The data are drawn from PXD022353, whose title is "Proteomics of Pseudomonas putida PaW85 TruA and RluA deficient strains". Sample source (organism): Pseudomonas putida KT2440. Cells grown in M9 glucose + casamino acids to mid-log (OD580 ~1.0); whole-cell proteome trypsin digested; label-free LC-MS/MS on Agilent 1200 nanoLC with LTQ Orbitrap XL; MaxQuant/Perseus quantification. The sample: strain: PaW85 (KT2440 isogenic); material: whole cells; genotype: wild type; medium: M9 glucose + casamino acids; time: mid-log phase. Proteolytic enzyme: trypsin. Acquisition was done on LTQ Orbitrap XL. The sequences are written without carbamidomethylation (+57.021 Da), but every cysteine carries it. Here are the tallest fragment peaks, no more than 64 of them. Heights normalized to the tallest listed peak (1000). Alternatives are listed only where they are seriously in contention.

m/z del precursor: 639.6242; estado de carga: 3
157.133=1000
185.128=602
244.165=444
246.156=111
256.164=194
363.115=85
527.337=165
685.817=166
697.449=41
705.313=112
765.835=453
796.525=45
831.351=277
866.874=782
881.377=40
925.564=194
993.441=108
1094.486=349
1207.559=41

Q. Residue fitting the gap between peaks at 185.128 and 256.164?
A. The observed gap, 71.036, agrees with the residue mass of alanine (A), 71.037.

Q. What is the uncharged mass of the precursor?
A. 1915.851 Da. Working: subtract the proton mass 1.00728 from the m/z, then multiply by 3.

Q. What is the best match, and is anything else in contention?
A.
1. ALAMCYLTCKNESEAR (prob. 99%)

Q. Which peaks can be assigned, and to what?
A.
ion	m/z
y2	246.16
y6	705.31
y8	993.44
y9	1094.49
y10	1207.56
y11^2	685.82
y12^2	765.84
y13^2	831.35
y14^2	866.87
b2	185.13
b3	256.16
a2	157.13
int AMC	363.12

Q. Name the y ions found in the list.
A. y2, y6, y8, y9, y10, y11, y12, y13 and y14.

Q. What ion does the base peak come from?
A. Peak m/z 157.133 -> a2: the first 2 residues (AL), charge 1+, minus CO.

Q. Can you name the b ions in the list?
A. b2 and b3.

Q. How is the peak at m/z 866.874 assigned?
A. m/z: 866.874 | Ion: y14^2 | Description: the last 14 residues (AMCYLTCKNESEAR), charge 2+